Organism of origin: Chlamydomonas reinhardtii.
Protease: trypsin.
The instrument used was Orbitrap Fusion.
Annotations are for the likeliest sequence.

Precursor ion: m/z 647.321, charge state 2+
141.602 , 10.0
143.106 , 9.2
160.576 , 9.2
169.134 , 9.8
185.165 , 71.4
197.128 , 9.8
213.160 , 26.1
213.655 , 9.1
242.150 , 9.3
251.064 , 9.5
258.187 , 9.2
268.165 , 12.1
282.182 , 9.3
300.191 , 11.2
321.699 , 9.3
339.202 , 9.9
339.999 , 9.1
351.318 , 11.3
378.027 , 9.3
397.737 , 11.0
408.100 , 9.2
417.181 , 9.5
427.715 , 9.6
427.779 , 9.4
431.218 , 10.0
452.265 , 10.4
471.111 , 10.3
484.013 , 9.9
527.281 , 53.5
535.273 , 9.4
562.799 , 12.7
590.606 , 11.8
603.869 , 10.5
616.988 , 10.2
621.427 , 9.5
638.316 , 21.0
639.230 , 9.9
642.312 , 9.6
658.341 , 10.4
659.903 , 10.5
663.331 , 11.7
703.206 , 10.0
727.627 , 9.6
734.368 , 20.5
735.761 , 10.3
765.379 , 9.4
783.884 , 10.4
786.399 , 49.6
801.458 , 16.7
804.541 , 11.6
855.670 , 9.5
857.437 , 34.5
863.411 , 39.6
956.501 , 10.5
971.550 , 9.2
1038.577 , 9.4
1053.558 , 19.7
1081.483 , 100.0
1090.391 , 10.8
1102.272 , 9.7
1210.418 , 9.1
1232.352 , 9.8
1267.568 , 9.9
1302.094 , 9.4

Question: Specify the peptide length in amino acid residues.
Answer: It contains 12 residues.

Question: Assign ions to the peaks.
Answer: [(185.165, "a2"), (213.160, "b2"), (282.182, "b3-18"), (300.191, "b3"), (535.273, "y5"), (638.316, "precursor-18^2+"), (663.331, "y6"), (734.368, "y7"), (863.411, "y8"), (1081.483, "y10")]

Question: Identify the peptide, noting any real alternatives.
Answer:
1. VLSMEAQAESTK [99%]

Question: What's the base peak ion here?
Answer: The m/z 1081.483 peak is y10, meaning the last 10 residues (SMEAQAESTK), charge 1+.